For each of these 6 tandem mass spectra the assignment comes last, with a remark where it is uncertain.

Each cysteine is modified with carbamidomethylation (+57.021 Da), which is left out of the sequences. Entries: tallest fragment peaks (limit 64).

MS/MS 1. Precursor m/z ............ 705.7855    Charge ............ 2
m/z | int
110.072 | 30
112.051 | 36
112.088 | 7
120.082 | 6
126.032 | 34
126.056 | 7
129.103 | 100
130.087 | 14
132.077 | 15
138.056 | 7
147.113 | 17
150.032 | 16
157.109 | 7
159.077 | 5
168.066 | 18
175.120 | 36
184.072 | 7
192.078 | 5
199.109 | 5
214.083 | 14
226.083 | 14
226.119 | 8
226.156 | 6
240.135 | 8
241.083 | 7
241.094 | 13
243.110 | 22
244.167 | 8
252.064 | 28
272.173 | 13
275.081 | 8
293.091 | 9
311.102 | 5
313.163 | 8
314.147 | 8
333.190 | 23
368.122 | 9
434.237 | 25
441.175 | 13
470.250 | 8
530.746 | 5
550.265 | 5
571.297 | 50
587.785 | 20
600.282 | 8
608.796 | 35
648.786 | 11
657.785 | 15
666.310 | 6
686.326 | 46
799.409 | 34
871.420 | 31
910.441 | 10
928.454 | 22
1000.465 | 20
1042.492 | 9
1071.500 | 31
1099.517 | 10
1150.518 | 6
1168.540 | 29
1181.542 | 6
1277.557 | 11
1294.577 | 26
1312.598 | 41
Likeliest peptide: SGS(+79.97)GNELDHTGTR
Est. probability: 0.80
Alternative assignments: S(+79.97)GSGNELDHTGTR - 0.15
The fragments leave the site open.
Annotation, taking the likeliest candidate: y_1 = 175.120, y_3 = 333.190, y_4 = 434.237, y_5 = 571.297, y_6 = 686.326, y_7 = 799.409, y_8 = 928.454, y_9 = 1042.492, y_10 = 1099.517, y_10²⁺ = 550.265, y_1-H2O = 157.109, y_8-H2O = 910.441, y_11-H3PO4 = 1168.540, b_3-H3PO4 = 214.083, imm. H = 110.072, imm. R-NH3 = 112.088

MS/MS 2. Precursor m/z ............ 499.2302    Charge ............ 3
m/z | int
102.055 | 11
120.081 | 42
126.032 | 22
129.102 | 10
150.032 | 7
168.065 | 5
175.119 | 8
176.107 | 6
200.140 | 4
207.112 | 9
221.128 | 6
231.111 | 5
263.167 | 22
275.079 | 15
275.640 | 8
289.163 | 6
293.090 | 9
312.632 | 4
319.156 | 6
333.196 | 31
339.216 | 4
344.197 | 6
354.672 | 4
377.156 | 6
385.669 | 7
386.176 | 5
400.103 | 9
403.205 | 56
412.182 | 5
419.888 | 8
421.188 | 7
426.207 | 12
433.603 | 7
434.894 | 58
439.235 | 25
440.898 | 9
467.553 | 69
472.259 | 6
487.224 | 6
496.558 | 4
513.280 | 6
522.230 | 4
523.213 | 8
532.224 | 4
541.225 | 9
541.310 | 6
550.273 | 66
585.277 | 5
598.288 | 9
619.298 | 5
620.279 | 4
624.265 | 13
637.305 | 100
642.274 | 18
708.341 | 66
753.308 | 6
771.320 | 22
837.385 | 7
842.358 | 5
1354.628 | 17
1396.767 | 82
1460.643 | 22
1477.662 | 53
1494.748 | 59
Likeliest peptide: QGDKETEASFNNR
Est. probability: 0.99
Alternative assignments: n/a
Annotation: y_1 = 175.119, y_2 = 289.163, y_3 = 403.205, y_4 = 550.273, y_4²⁺ = 275.640, y_5 = 637.305, y_5²⁺ = 319.156, y_6 = 708.341, y_6²⁺ = 354.672, y_7 = 837.385, y_10²⁺ = 598.288, y_3-NH3 = 386.176, y_5-H2O = 619.298, y_5-NH3 = 620.279, b_4-NH3 = 412.182, b_5-NH3 = 541.225, b_6-NH3 = 642.274, b_7-NH3 = 771.320, b_7-H2O²⁺ = 385.669, b_8-NH3 = 842.358, b_8-H2O²⁺ = 421.188, imm. E = 102.055, imm. F = 120.081

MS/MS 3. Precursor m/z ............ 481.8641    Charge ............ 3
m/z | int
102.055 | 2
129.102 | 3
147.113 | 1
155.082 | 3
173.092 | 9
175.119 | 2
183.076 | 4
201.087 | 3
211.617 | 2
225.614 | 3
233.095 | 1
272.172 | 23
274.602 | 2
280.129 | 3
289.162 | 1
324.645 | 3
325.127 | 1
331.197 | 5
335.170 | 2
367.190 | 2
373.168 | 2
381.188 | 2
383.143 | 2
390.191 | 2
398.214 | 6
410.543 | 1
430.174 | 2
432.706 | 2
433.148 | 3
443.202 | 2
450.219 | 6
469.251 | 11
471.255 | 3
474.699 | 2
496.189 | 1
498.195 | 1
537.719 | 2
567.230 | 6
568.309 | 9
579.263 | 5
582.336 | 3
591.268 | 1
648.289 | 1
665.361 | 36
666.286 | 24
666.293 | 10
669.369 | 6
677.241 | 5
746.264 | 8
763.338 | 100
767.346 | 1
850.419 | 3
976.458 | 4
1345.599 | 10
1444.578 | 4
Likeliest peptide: SRS(+79.97)HESLAGS(+79.97)PR
Est. probability: 0.55
Alternative assignments: S(+79.97)RSHESLAGS(+79.97)PR - 0.45
The fragments leave the site open.
Annotation, taking the likeliest candidate: y_1 = 175.119, y_2 = 272.172, y_4 = 496.189, y_5 = 567.230, y_7 = 767.346, b_4²⁺ = 274.602, b_5 = 677.241, b_8²⁺ = 474.699, y_4-H3PO4 = 398.214, y_5-H3PO4 = 469.251, y_6-H3PO4 = 582.336, y_7-H3PO4 = 669.369, b_4-H3PO4 = 450.219, b_4-H3PO4²⁺ = 225.614, b_5-H3PO4 = 579.263, b_6-H3PO4 = 666.293, b_6-H2O = 746.264, b_7-H3PO4²⁺ = 390.191, b_7-H2O²⁺ = 430.174, b_8-H3PO4 = 850.419, b_10-H3PO4²⁺ = 537.719, a_3 = 383.143, imm. E = 102.055

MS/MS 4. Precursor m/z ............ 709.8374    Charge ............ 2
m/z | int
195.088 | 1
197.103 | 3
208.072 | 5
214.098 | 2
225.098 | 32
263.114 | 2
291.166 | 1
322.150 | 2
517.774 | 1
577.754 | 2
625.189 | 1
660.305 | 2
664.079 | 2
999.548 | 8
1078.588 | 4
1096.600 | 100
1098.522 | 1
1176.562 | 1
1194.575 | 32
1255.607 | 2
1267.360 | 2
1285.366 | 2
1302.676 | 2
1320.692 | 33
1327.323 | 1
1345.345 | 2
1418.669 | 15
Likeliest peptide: SHPPLSQTLS(+79.97)GSK
Est. probability: 0.35
Alternative assignments: SHPPLS(+79.97)QTLSGSK - 0.35; SHPPLSQT(+79.97)LSGSK - 0.15
The fragments leave the site open.
Annotation, taking the likeliest candidate: y_3 = 291.166, y_11 = 1194.575, b_2 = 225.098, b_3 = 322.150, y_10-H3PO4 = 999.548, y_11-H3PO4 = 1096.600, y_11-H2O = 1176.562, a_2 = 197.103, p = 1418.669

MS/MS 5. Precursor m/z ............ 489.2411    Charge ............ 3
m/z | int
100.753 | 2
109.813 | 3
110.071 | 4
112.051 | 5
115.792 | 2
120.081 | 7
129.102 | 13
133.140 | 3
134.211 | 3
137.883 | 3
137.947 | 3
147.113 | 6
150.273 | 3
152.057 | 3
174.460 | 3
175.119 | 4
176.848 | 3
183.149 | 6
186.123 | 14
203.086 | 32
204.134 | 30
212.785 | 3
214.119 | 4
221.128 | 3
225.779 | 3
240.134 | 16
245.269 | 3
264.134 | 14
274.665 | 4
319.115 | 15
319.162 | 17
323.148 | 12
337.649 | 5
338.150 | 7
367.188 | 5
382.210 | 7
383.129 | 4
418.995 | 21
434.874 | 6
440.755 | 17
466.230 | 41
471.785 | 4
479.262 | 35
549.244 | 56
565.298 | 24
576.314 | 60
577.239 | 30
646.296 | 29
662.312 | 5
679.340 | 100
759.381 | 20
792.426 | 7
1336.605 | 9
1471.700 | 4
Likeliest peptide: SKS(+79.97)PPPINVFDGK
Est. probability: 0.80
Alternative assignments: S(+79.97)KSPPPINVFDGK - 0.20
The fragments leave the site open.
Annotation, taking the likeliest candidate: y_1 = 147.113, y_2 = 204.134, y_3 = 319.162, y_4 = 466.230, y_5 = 565.298, y_6 = 679.340, y_7 = 792.426, b_3 = 383.129, b_5 = 577.239, b_6²⁺ = 337.649, y_1-H2O = 129.102, y_2-H2O = 186.123, y_6-NH3 = 662.312, b_4-H3PO4 = 382.210, b_5-H3PO4 = 479.262, b_5-H3PO4²⁺ = 240.134, b_6-H3PO4 = 576.314, a_5 = 549.244, int NV = 214.119, imm. F = 120.081

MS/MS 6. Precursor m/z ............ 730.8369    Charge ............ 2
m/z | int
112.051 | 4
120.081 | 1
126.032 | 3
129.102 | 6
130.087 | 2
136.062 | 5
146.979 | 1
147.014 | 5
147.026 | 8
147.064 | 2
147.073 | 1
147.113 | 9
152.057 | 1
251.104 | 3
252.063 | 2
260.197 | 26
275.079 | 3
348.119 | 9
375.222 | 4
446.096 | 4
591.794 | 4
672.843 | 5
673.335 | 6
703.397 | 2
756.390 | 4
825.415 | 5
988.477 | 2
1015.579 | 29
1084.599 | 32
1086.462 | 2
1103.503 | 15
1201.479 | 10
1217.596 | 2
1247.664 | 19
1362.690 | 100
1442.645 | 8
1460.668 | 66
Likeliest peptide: DYS(+79.97)PSKTNIDIK
Est. probability: 0.99
Alternative assignments: n/a
Annotation: y_1 = 147.113, y_2 = 260.197, y_3 = 375.222, y_6 = 703.397, y_9 = 1015.579, y_10²⁺ = 591.794, b_3 = 446.096, b_9 = 1086.462, b_10 = 1201.479, y_1-H2O = 129.102, y_1-NH3 = 130.087, y_10-H3PO4 = 1084.599, y_11-H3PO4 = 1247.664, b_3-H3PO4 = 348.119, b_9-H3PO4 = 988.477, b_10-H3PO4 = 1103.503, a_2 = 251.104, p = 1460.668

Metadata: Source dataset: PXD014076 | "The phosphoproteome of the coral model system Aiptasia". Sample origin: Exaiptasia diaphana. Proteins were cut into peptides with trypsin. The software merged each recognised isotope cluster into one peak at charge 1.